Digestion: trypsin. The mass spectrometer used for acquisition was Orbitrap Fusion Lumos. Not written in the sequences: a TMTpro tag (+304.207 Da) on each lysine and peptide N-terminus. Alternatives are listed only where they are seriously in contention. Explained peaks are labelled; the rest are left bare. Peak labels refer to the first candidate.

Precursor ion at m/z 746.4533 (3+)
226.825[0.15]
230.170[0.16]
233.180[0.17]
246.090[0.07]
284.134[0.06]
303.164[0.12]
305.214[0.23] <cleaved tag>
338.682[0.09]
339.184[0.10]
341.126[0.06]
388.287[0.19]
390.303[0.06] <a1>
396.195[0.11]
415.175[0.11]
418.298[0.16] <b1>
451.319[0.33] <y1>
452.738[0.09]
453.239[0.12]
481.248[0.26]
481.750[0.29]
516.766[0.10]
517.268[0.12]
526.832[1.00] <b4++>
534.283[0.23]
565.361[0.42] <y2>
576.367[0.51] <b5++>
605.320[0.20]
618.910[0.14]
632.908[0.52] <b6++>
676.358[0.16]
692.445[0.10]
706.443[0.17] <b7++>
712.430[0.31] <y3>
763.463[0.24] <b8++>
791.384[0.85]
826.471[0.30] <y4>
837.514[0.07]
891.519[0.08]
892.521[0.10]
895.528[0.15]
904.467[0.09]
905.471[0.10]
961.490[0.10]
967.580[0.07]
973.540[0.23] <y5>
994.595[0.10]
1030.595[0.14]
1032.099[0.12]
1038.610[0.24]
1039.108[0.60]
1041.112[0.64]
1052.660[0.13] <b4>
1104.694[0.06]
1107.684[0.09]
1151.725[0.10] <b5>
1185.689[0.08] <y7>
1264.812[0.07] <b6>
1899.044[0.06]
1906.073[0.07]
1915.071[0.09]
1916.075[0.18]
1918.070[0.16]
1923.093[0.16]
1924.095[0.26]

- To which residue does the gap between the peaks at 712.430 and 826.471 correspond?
  The residue mass of asparagine (N) is 114.043, which matches the gap of 114.041.

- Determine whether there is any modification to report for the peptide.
  No modifications to list.

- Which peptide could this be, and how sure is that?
  LKSDVLFNFNK
Confidence in the match: 99%
Alternatives: none in contention

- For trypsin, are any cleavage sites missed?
  1 missed: after K2.

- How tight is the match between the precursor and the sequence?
  Theoretical m/z = 746.4540, thus error = -0.9 ppm.

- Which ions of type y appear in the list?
  y1, y2, y3, y4, y5 and y7.

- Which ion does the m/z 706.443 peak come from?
  Ion: b7++. m/z: 706.443. Corresponds to the first 7 residues (LKSDVLF), charge 2+.